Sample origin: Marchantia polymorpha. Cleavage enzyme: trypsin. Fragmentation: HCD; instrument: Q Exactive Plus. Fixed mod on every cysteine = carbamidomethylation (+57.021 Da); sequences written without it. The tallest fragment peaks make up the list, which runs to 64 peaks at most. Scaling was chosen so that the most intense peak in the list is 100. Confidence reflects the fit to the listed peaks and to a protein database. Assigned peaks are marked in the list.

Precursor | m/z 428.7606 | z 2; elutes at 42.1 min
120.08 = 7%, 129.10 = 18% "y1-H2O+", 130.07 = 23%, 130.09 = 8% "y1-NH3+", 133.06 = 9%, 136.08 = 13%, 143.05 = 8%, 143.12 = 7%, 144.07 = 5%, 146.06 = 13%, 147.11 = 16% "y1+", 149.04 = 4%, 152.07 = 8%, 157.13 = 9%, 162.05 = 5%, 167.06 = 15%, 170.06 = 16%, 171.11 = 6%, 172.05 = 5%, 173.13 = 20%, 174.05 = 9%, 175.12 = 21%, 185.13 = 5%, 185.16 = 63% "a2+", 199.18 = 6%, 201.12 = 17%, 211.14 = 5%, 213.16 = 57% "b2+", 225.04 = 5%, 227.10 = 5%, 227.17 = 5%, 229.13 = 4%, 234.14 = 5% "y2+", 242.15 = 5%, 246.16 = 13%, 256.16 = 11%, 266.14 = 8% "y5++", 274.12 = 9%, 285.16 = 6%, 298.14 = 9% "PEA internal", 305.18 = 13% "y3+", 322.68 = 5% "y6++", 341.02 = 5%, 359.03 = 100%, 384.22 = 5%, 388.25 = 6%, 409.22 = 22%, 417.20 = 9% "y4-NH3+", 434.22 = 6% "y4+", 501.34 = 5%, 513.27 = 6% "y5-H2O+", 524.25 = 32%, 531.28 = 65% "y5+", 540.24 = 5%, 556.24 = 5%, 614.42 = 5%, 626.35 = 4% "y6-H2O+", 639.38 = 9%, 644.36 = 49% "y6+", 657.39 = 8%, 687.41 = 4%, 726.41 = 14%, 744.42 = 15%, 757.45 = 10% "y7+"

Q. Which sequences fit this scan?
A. VLLPEASK (prob. 0.99)

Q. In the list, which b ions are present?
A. b2.